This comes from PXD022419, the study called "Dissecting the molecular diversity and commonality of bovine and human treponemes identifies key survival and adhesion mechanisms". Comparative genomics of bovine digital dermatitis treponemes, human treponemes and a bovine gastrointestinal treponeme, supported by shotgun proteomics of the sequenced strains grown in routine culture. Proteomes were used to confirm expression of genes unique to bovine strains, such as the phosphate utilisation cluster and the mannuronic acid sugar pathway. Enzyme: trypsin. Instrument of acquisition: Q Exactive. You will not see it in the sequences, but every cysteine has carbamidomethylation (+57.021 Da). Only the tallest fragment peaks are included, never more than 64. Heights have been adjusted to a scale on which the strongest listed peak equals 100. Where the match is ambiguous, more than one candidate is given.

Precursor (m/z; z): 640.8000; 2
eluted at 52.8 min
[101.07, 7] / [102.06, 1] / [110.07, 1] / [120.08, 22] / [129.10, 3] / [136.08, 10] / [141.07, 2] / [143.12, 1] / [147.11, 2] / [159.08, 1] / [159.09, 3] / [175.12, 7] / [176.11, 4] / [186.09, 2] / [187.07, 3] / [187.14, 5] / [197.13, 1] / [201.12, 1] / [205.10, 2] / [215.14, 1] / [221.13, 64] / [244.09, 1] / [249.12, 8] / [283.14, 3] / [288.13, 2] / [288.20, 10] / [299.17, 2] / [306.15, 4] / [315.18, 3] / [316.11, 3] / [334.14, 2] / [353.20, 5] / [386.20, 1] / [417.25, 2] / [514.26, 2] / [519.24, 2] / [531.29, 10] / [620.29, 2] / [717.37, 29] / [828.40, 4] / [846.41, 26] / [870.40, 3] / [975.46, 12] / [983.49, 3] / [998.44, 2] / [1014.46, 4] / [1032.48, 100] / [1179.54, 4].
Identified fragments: 102.06 imm. E, 120.08 imm. F, 159.08 internal-GE-CO, 159.09 imm. W, 175.12 y(1), 187.07 internal-GE, 205.10 internal-FG, 221.13 a(2), 244.09 internal-NE, 249.12 b(2), 288.13 b(3)-H2O, 288.20 y(2), 306.15 b(3), 316.11 internal-GEE, 334.14 internal-FGE, 417.25 y(3), 514.26 y(4)-NH3, 531.29 y(4), 717.37 y(5), 828.40 y(6)-H2O, 846.41 y(6), 975.46 y(7), 1014.46 y(8)-H2O, 1032.48 y(8), 1179.54 y(9)
Suggested sequence: TFGEEWNELR
Confidence: near certain
Mods: none; Elemental formula: C57H81N15O19; Monoisotopic mass: 1279.5833 Da; Mass error: +1.7 ppm; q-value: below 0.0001; Order not fixed by the main ion series: none